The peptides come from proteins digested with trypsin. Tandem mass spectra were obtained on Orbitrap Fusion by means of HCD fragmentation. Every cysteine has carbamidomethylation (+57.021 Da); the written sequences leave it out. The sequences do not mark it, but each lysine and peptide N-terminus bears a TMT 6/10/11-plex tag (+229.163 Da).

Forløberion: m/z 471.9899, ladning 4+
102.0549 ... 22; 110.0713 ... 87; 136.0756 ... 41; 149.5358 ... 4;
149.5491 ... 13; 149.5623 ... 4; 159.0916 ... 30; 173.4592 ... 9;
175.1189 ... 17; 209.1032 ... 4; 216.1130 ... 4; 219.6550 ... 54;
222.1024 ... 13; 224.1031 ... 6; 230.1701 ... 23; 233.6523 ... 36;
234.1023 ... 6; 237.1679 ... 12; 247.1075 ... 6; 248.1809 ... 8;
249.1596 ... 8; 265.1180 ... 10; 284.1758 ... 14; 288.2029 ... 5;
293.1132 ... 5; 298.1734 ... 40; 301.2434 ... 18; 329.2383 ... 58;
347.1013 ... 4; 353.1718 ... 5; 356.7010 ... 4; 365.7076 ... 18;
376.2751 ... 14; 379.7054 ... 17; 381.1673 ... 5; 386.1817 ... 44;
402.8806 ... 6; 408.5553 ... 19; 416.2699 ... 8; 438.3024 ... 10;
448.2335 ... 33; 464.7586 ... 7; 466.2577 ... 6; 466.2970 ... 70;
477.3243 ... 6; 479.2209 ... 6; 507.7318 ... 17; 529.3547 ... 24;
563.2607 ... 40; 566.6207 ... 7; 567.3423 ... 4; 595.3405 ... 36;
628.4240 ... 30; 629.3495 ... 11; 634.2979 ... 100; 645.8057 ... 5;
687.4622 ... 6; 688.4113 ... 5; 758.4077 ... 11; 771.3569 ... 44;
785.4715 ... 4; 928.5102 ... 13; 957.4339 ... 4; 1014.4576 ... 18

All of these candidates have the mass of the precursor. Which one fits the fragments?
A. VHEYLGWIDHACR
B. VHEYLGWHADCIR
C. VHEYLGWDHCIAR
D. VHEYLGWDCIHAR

It is B, VHEYLGWHADCIR.

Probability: 99%
Annotation: imm(E) 102.0549, imm(H) 110.0713, imm(Y) 136.0756, imm(W) 159.0916, y1+ 175.1189, internal HA 209.1032, cleaved tag 230.1701, b2++ 233.6523, internal EY-CO 265.1180, y2+ 288.2029, internal EY 293.1132, b3++ 298.1734, a1+ 301.2434, b1+ 329.2383, internal ADC 347.1013, b4++ 379.7054, internal GWH 381.1673, y6++ 386.1817, a2+ 438.3024, y3+ 448.2335, b6++ 464.7586, b2+ 466.2970, y7++ 479.2209, y8++ 507.7318, y4+ 563.2607, a3+ 567.3423, b3+ 595.3405, y5+ 634.2979, y10++ 645.8057, b4+ 758.4077, y6+ 771.3569, b6+ 928.5102, y7+ 957.4339, y8+ 1014.4576